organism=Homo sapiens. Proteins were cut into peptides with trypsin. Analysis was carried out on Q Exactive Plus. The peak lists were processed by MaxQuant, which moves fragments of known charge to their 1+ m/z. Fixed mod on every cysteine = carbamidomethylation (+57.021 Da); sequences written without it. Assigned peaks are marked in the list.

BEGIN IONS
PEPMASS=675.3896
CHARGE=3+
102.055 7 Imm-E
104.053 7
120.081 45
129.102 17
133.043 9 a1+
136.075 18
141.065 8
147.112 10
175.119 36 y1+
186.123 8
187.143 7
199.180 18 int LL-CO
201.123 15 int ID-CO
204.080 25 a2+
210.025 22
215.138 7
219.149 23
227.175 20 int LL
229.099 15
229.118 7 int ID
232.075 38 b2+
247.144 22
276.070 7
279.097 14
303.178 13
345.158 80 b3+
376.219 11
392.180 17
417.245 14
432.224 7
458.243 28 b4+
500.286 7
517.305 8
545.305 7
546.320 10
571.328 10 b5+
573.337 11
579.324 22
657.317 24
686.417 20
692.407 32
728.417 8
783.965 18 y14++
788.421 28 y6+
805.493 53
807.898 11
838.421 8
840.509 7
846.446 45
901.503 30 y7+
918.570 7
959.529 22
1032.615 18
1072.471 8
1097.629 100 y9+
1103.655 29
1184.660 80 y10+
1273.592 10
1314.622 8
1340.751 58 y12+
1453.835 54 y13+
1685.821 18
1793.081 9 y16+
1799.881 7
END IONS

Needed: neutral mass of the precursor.
2023.147 Da, from (m/z − 1.00728) × 3.

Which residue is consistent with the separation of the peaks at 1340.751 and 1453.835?
Gap: 113.084 | Match: leucine or isoleucine (L/I) | Residue mass: 113.084

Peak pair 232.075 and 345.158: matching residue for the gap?
Gap: 113.083 | Match: leucine or isoleucine (L/I) | Residue mass: 113.084

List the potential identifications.
CALLILGVSPVIDELQKR
Assignment confidence: confident, 99%
Not ruled out: n/a